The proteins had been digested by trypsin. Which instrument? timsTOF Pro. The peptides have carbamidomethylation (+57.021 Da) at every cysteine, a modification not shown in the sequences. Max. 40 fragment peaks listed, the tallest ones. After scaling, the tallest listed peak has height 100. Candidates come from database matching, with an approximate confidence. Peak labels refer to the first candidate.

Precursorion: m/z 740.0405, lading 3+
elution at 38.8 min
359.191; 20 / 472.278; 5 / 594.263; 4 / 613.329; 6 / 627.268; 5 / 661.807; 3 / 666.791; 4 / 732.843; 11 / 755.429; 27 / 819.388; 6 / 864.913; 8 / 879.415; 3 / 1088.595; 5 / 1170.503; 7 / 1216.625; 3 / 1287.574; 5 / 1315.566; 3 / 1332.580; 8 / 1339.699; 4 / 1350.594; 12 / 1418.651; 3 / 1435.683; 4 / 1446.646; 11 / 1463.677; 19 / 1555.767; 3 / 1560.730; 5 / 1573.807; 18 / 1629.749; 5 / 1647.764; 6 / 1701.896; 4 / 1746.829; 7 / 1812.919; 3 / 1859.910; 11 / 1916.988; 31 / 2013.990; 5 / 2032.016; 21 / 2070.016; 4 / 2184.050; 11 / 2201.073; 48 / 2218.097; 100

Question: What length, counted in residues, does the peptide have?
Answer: Residues: 19.

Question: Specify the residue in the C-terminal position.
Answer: Lysine (K)

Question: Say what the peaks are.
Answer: y3 = 359.191; y4 = 472.278; b10²⁺ = 594.263; y11²⁺ = 613.329; b11-H2O²⁺ = 666.791; y7 = 755.429; b15-H2O²⁺ = 864.913; b7 = 879.415; y10 = 1088.595; b10-NH3 = 1170.503; b11-H2O = 1332.580; y12 = 1339.699; b11 = 1350.594; a12 = 1435.683; b12-NH3 = 1446.646; b12 = 1463.677; b13 = 1560.730; y14 = 1573.807; b14-H2O = 1629.749; b14 = 1647.764; y15 = 1701.896; b15 = 1746.829; y16-NH3 = 1812.919; b16 = 1859.910; y17 = 1916.988; y18-H2O = 2013.990; y18 = 2032.016; prec = 2218.097

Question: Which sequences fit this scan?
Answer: WDSQKPHNHGYIPSVLPDK - very strong

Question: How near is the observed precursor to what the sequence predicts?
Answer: The computed m/z is 740.0395; the error is therefore +1.3 ppm.

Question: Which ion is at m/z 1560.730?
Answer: The ion at m/z 1560.730 is b13, corresponding to the first 13 residues (WDSQKPHNHGYIP), charge 1+.